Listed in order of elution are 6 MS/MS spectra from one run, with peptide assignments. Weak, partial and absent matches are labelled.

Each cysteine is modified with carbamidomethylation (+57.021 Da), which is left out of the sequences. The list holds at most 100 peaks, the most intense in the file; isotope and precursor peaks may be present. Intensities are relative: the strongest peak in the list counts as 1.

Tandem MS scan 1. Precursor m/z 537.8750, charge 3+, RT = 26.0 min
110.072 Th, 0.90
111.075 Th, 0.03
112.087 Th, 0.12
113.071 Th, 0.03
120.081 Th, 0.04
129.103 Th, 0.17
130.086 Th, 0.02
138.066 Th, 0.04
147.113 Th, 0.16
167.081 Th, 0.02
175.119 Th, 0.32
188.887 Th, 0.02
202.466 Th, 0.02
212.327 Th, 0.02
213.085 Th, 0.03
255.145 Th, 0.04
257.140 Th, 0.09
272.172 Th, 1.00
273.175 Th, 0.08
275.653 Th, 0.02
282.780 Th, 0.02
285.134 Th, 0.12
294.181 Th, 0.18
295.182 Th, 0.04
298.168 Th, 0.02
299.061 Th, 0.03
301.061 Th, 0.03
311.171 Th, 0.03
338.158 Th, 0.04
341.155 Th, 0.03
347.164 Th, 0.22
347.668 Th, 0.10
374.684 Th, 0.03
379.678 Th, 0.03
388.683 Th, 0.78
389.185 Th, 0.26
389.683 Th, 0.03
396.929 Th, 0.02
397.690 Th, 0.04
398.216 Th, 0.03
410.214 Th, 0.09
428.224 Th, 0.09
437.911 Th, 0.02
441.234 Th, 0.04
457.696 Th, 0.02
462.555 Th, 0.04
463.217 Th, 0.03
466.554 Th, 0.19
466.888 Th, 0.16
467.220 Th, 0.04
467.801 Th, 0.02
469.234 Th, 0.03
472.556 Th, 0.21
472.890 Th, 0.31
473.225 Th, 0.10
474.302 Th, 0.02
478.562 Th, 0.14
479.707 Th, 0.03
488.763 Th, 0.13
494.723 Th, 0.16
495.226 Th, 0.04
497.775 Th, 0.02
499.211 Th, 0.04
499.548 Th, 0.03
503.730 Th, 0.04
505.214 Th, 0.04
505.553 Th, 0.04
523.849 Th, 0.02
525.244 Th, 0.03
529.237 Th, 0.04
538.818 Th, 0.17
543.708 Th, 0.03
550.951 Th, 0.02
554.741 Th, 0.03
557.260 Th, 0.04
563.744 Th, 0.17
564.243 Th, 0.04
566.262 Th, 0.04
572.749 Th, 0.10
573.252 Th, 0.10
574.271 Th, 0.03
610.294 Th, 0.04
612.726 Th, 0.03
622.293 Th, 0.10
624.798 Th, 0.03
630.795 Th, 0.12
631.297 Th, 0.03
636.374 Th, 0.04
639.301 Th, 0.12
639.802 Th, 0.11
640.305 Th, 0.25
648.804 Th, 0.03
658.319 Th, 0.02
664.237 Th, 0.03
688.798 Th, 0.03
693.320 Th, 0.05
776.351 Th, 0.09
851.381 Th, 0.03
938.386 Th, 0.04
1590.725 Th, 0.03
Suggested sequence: HFRHDT[+79.9663]PDSS[+79.9663]PR
P(correct): 85%
Lower-ranked matches: HFRHDT[+79.9663]PDS[+79.9663]SPR (prob. 15%)
The peaks do not settle the modification site.
Interpreted peaks (first sequence):
110.072: imm H
111.075: imm H 13C
112.087: imm R-NH3
120.081: imm F
175.119: y1
213.085: int PD
255.145: y2-NH3
257.140: a2
272.172: y2
273.175: y2 13C
285.134: b2
338.158: b5-H2O^2+
347.164: b5^2+
347.668: b5^2+ 13C
388.683: b6-H3PO4^2+
389.185: b6-H3PO4^2+ 13C
389.683: b6-H3PO4^2+ 13C2
428.224: y4-H3PO4
441.234: b3
494.723: b8-H3PO4^2+
495.226: b8-H3PO4^2+ 13C
505.214: prec-H3PO4^3+
505.553: prec-H3PO4^3+ 13C
543.708: b8^2+
640.305: y6-H3PO4
664.237: y10^2+
688.798: y11-H3PO4^2+
693.320: b5
776.351: b6-H3PO4

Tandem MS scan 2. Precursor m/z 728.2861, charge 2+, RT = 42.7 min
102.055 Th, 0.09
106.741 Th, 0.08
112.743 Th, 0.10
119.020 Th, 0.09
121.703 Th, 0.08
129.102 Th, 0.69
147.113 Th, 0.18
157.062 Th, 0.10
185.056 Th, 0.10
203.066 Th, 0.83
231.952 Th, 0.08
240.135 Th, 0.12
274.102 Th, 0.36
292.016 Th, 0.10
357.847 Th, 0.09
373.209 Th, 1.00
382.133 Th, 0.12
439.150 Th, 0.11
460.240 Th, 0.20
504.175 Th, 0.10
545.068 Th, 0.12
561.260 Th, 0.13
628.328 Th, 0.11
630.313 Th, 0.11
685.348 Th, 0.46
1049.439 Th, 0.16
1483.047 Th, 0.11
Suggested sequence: SDASS[+79.9663]DQGPASPEK
P(correct): 80%
Lower-ranked matches: SDAS[+79.9663]SDQGPASPEK (prob. 20%)
The peaks do not settle the modification site.
Interpreted peaks (first sequence):
102.055: imm E
129.102: y1-H2O
147.113: y1
185.056: b2-H2O
203.066: b2
274.102: b3
373.209: y3
460.240: y4
628.328: y6
685.348: y7

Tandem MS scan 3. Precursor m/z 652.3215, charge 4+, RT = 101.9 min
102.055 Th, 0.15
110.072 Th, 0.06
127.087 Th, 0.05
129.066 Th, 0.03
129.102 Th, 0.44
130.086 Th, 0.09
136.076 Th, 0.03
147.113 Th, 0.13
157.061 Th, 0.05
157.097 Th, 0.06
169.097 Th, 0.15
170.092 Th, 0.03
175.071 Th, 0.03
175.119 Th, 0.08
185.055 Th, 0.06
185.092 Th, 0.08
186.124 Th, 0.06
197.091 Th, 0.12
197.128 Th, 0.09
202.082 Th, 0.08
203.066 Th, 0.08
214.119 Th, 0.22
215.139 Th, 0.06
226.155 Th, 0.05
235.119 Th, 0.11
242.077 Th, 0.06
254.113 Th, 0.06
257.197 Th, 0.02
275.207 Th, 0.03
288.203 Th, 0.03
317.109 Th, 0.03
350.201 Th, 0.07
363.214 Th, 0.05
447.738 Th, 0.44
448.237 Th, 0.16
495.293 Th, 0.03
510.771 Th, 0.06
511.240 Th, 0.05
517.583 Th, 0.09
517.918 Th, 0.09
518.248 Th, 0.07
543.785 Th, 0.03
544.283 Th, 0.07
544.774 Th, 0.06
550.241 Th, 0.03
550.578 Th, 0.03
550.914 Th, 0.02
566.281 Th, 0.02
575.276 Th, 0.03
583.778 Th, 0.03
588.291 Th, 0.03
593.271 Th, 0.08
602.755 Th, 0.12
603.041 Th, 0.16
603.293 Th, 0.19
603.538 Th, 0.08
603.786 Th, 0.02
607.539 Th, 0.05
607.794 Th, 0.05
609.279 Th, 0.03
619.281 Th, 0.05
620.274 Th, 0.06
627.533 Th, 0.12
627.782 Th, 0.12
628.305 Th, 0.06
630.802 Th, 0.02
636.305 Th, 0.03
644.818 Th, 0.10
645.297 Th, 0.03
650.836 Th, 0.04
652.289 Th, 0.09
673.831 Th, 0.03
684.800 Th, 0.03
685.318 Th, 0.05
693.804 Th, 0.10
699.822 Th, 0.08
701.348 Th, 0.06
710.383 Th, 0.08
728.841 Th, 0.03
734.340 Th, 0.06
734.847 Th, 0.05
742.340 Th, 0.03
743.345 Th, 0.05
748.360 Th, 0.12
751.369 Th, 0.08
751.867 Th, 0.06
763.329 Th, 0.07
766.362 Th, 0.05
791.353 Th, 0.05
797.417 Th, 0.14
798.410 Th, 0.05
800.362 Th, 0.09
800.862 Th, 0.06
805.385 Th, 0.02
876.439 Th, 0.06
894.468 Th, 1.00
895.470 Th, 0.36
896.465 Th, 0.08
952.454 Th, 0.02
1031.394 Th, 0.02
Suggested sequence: VNPHKVS[+79.9663]PASSVDSNIPSSQGYKK
P(correct): 70%
Lower-ranked matches: VNPHKVSPASS[+79.9663]VDSNIPSSQGYKK (prob. 10%); VNPHKVSPAS[+79.9663]SVDSNIPSSQGYKK (prob. 10%)
The peaks do not settle the modification site.
Interpreted peaks (first sequence):
110.072: imm H
129.102: y1-H2O
130.086: y1-NH3
136.076: imm Y
147.113: y1
186.124: a2
197.091: b2-NH3
214.119: b2
257.197: y2-H2O
275.207: y2
317.109: int DSN
363.214: int PHK
447.738: y8^2+
448.237: y8^2+ 13C
495.293: y4
543.785: b11-H3PO4^2+
699.822: b13^2+
710.383: y6
734.340: b14-H2O^2+
734.847: b14-H2O^2+ 13C
743.345: b14^2+
751.369: b15-H3PO4^2+
751.867: b15-H3PO4^2+ 13C
791.353: b15-H2O^2+
797.417: y7
800.362: b15^2+
800.862: b15^2+ 13C
894.468: y8
895.470: y8 13C
896.465: y8 13C2

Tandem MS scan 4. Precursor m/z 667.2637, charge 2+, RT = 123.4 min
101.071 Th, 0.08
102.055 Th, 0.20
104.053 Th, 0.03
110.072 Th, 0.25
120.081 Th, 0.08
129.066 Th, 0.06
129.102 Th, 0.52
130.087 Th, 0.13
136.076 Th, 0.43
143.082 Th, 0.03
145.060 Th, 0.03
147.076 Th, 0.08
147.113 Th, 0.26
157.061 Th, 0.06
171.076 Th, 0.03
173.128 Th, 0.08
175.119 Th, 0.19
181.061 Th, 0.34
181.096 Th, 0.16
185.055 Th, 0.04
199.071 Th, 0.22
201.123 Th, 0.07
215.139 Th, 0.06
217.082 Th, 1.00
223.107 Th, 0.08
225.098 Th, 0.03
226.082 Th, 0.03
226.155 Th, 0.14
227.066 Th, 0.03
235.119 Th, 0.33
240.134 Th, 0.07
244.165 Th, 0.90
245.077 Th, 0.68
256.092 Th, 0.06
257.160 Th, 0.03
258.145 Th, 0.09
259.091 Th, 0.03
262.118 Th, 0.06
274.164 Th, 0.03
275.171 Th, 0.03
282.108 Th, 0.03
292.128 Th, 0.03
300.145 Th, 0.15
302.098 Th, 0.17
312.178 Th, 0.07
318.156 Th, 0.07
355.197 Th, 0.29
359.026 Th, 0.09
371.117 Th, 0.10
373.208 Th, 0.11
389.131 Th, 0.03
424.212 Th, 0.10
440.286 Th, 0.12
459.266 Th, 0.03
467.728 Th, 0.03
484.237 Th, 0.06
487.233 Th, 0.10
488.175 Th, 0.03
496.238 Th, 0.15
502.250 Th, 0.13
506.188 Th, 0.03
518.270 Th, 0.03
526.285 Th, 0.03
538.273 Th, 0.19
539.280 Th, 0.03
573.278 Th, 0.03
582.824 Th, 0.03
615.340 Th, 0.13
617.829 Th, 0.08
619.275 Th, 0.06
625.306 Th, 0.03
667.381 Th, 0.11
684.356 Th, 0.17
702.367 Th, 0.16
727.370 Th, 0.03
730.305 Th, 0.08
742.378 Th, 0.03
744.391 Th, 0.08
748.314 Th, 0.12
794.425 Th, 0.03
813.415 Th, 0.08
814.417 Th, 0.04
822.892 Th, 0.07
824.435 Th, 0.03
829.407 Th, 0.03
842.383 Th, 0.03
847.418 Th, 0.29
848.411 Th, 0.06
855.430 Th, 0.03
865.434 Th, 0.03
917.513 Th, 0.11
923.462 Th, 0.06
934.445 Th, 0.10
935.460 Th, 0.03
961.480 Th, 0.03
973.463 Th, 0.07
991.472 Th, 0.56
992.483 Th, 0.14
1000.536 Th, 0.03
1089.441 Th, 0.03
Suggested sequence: DEGS[+79.9663]YSLEEPK
P(correct): 60%
Lower-ranked matches: DEGSYS[+79.9663]LEEPK (prob. 35%)
The peaks do not settle the modification site.
Interpreted peaks (first sequence):
102.055: imm E
129.102: y1-H2O
130.087: y1-NH3
136.076: imm Y
147.113: y1
173.128: int SL-CO
201.123: int SL
217.082: a2
226.155: y2-H2O
227.066: b2-H2O
244.165: y2
245.077: b2
259.091: int EE
302.098: b3
355.197: y3-H2O
371.117: b4-H3PO4
373.208: y3
424.212: y7-H2O^2+
467.728: y8-H3PO4^2+
484.237: y4-H2O
496.238: y9-H3PO4^2+
502.250: y4
615.340: y5
684.356: y6-H2O
702.367: y6
847.418: y7-H2O
848.411: y7-NH3
865.434: y7
934.445: y8-H3PO4
991.472: y9-H3PO4
992.483: y9-H3PO4 13C
1089.441: y9

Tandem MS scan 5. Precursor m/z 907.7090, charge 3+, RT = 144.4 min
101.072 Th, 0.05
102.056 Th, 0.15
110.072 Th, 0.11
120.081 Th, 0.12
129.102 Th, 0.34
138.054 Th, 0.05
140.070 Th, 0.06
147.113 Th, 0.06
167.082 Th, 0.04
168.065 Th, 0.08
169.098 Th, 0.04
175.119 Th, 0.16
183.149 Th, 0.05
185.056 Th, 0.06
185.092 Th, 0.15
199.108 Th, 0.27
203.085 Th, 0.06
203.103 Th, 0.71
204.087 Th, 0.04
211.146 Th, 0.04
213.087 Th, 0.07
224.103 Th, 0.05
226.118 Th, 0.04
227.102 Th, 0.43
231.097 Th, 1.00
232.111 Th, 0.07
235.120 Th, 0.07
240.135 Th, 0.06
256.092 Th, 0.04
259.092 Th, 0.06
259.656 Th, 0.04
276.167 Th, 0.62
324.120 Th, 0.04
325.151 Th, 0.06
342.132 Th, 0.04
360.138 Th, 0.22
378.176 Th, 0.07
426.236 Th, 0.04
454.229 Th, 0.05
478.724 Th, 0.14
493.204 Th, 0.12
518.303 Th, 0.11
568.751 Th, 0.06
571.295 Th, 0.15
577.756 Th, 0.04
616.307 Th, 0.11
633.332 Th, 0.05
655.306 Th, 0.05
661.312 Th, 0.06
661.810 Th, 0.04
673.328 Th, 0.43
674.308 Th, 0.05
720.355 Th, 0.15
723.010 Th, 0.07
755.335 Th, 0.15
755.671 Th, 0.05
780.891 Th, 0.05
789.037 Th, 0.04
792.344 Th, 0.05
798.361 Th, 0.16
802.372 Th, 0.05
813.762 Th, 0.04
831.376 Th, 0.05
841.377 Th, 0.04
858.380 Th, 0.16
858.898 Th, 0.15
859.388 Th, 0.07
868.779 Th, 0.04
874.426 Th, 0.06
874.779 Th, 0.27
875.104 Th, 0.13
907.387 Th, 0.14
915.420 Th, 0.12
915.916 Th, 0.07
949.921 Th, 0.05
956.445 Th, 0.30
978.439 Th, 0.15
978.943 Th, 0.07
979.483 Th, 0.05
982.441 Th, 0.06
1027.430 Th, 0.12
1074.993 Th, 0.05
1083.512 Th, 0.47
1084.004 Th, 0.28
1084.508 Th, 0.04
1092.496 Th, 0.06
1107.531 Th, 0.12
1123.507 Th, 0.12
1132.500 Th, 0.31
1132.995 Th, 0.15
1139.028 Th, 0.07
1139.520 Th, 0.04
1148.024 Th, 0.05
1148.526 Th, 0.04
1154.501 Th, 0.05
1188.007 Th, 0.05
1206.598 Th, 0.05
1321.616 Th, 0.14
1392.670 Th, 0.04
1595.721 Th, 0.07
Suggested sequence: TEEPLGS[+79.9663]PHPSGTVES[+79.9663]PGEGPQDTR
P(correct): 95%
Lower-ranked matches: nothing close
Interpreted peaks:
101.072: imm Q
102.056: imm E
110.072: imm H
167.082: int PS-H2O
175.119: y1
183.149: int PL-CO
185.092: int PS
199.108: int EP-CO
203.103: a2
211.146: int PL
213.087: b2-H2O
226.118: int PQ
227.102: int EP
231.097: b2
235.120: int PH
259.092: int EE
276.167: y2
342.132: b3-H2O
360.138: b3
478.724: y9^2+
577.756: y11-H3PO4^2+
616.307: y5
655.306: y6-H2O
673.328: y6
798.361: y16-H3PO4^2+
802.372: y7
841.377: y8-H2O
915.420: y18-H3PO4^2+
915.916: y18-H3PO4^2+ 13C
956.445: y9
1027.430: y20-H3PO4^2+
1132.500: y22-H3PO4^2+
1132.995: y22-H3PO4^2+ 13C
1154.501: y11-H3PO4
1595.721: y16-H3PO4

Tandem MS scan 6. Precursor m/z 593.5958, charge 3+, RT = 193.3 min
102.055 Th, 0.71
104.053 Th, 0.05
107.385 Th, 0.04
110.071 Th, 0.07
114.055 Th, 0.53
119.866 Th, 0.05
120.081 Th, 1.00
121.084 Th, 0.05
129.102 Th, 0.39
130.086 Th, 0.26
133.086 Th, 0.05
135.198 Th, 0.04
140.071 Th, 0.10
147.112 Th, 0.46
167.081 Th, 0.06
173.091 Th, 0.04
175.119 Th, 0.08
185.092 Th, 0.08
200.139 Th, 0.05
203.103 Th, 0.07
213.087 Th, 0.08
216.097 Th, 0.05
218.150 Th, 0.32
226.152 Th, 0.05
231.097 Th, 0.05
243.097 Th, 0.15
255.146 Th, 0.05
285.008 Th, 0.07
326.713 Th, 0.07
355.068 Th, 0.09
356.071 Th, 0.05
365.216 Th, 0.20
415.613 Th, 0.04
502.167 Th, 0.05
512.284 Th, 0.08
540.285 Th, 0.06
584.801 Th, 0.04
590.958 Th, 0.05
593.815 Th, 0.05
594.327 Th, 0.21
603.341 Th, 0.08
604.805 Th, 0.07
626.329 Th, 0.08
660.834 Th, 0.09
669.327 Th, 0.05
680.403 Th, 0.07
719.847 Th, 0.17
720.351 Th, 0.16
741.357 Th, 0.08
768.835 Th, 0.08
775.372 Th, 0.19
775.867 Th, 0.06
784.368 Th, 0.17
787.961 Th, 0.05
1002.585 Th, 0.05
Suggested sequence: [+42.0106]-AETEERS[+79.9663]LDNFFAK
P(correct): 99%
Lower-ranked matches: nothing close
Interpreted peaks:
102.055: imm E
114.055: b1
120.081: imm F
121.084: imm F 13C
129.102: y1-H2O
130.086: y1-NH3
147.112: y1
200.139: y2-H2O
203.103: int ET-CO
213.087: int ET-H2O
218.150: y2
231.097: int ET
243.097: b2
365.216: y3
512.284: y4
540.285: y9-H3PO4^2+
604.805: y10-H3PO4^2+
626.329: y5
669.327: y11-H3PO4^2+
719.847: y12-H3PO4^2+
720.351: y12-H3PO4^2+ 13C
741.357: y6
768.835: y12^2+
784.368: y13-H3PO4^2+

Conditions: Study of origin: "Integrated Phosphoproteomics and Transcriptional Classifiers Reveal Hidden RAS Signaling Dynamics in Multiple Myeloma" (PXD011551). Source organism: Homo sapiens. Cells lysed in guanidine HCl, trypsin digested, desalted on C18, phosphopeptides enriched by Fe3+-IMAC; nanoLC 3.5 h gradient on C18, Q Exactive Plus, data-dependent HCD, label-free. Conditions of this sample: health: multiple myeloma; strain: AMO-1; extract: phosphopeptide enrichment (Fe3+-IMAC). Proteolysis was carried out with trypsin. Instrument: Q Exactive Plus; fragmentation: HCD.